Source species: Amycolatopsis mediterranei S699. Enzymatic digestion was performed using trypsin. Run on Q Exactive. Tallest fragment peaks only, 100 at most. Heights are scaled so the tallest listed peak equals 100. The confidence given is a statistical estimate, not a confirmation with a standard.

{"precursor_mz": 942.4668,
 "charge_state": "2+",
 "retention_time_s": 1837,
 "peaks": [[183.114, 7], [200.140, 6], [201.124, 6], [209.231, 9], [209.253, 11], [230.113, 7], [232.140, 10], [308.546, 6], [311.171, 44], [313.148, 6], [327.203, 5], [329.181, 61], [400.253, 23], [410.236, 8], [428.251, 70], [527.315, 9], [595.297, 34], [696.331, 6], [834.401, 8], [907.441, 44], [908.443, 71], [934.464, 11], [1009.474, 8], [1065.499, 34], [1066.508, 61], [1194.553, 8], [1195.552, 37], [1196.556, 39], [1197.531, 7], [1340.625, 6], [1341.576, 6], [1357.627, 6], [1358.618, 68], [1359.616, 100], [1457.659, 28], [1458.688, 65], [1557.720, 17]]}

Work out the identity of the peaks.
y2 (232.140) | y5 (595.297) | y6 (696.331) | y8 (907.441) | y10 (1065.499) | y11 (1194.553) | y12 (1357.627) | b2 (201.124) | b3 (329.181) | b4 (428.251) | b5 (527.315) | b2-H2O (183.114) | b3-H2O (311.171) | b4-H2O (410.236) | a4 (400.253) | internal QVV (327.203)

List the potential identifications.
  VTQVVYEGTPNTPHEGR, probability 99%

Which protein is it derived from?
Acetyl-coenzyme A synthetase (acsA, A0A9R0P7A7), residues 332 to 348.

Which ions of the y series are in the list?
y2, y5, y6, y8, y10, y11 and y12.

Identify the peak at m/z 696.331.
What appears at m/z 696.331 is y6, namely the last 6 residues (TPHEGR), charge 1+.